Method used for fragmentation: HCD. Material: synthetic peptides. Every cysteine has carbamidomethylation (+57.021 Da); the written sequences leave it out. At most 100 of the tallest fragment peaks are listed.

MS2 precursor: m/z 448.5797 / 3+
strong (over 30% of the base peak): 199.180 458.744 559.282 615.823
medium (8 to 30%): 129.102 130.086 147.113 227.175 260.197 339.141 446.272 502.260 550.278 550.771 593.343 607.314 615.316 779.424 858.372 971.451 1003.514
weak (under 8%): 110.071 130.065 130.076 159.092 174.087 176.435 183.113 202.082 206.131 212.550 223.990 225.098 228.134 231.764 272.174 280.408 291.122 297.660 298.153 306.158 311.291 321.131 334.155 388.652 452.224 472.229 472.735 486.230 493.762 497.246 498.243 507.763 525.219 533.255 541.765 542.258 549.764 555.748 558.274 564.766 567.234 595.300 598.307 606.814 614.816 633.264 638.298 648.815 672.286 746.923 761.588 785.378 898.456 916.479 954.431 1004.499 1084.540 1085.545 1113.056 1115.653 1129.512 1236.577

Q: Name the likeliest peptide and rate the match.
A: LLNSHWFWLK (near certain, 99%)

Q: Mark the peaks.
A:
- 110.071: immonium H
- 129.102: y1-H2O
- 130.086: y1-NH3
- 147.113: y1
- 159.092: immonium W
- 174.087: internal NS-CO
- 199.180: a2
- 202.082: internal NS
- 225.098: internal SH
- 227.175: b2
- 228.134: internal LN
- 260.197: y2
- 306.158: internal WF-CO
- 321.131: internal NSH-H2O
- 334.155: internal WF
- 339.141: internal NSH
- 446.272: y3
- 452.224: internal LNSH
- 458.744: y6++
- 502.260: y7++
- 525.219: internal NSHW
- 550.278: y8-H2O++
- 550.771: y8-NH3++
- 559.282: y8++
- 593.343: y4
- 606.814: y9-H2O++
- 607.314: y9-NH3++
- 615.823: y9++
- 779.424: y5
- 898.456: b7
- 916.479: y6
- 1003.514: y7
- 1084.540: b8
- 1085.545: b8 13C

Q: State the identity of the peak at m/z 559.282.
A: The ion at m/z 559.282 is y8++, corresponding to the last 8 residues (NSHWFWLK), charge 2+.

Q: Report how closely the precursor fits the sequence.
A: The calculated value is m/z 448.5802, and the resulting error is -1.0 ppm.